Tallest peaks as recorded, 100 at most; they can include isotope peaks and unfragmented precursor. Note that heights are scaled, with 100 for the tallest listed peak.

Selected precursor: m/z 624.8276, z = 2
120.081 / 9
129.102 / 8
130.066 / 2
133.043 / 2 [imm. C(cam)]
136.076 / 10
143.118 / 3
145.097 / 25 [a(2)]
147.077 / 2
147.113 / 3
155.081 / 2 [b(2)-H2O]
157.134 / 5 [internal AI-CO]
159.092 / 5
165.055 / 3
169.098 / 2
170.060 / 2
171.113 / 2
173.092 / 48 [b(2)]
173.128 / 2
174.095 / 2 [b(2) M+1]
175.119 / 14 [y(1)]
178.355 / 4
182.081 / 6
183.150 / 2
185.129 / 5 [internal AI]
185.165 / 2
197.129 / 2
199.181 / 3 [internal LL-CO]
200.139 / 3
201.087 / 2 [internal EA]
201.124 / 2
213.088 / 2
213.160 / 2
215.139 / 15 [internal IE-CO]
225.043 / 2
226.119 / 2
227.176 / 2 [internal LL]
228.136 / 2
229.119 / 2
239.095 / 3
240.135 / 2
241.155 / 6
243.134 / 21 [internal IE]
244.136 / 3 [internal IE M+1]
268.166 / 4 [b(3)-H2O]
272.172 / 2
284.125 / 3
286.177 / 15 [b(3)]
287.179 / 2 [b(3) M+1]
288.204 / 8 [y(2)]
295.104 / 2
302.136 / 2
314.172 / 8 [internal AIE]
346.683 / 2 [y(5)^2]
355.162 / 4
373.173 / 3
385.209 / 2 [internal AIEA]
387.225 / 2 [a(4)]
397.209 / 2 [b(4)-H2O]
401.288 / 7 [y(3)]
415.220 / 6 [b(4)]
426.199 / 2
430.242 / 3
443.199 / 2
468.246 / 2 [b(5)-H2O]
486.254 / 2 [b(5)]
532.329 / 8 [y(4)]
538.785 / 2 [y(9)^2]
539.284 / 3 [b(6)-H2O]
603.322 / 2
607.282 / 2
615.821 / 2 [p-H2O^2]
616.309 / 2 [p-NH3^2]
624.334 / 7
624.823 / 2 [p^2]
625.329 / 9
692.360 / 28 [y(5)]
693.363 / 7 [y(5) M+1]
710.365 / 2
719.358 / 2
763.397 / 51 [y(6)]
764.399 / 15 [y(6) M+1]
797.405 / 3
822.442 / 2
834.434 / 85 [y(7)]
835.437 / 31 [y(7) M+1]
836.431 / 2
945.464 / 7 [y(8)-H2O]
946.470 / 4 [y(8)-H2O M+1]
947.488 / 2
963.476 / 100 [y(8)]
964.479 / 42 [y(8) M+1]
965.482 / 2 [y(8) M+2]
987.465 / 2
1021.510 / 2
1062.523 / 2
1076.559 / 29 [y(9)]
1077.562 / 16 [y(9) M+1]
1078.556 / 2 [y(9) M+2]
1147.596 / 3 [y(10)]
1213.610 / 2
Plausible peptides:
1) TAIEAAC(+57.02)MLLR - 99%
Modified residues: carbamidomethylation on C7
Monoisotopic mass: 1247.6366 Da
Error: +3.2 ppm
Bond coverage: 10 of 10
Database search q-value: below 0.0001

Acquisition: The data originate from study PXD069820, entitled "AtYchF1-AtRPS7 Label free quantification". The sample was sourced from Arabidopsis thaliana. Conditions of this sample: material: whole seedlings; time: 11 days old. Protease used: trypsin. Acquired on Orbitrap Fusion Lumos with HCD.